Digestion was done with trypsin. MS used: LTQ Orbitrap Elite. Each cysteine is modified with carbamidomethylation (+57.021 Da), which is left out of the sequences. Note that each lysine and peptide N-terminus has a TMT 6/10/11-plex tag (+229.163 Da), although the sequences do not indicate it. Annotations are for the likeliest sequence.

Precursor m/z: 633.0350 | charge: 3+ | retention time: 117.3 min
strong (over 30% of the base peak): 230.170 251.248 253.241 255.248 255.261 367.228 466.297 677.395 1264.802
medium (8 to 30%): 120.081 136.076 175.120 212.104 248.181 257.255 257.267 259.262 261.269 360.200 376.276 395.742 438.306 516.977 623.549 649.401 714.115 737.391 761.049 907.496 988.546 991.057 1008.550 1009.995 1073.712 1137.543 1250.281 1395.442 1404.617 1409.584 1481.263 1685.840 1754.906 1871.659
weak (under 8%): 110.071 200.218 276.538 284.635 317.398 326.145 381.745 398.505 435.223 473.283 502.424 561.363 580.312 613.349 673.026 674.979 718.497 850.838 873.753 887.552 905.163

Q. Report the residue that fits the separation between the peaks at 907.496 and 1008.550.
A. The residue matching the gap of 101.054 is threonine (T), residue mass 101.048.

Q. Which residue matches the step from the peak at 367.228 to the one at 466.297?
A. The difference is 99.069, which corresponds to valine (V), residue mass 99.068.

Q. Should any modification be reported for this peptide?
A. No.

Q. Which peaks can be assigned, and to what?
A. 175.120 -> y(1)+, 360.200 -> y(3)+, 473.283 -> y(4)+, 737.391 -> y(6)+, 907.496 -> y(8)+, 1008.550 -> y(9)+, 367.228 -> b(1)+, 466.297 -> b(2)+, 677.395 -> b(4)+, 395.742 -> b(5)++, 438.306 -> a(2)+, 649.401 -> a(4)+, 435.223 -> internal TGIY, 110.071 -> imm H, 136.076 -> imm Y, 230.170 -> whole tag

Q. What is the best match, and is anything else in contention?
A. HVPNLVTGIYTIGQR, 0.99

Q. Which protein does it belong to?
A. Splicing factor 3B subunit 3 (A0A3Q2E046), residues 985 to 999.

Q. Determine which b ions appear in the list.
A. b1, b2, b4 and b5.

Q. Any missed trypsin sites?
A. No missed cleavages.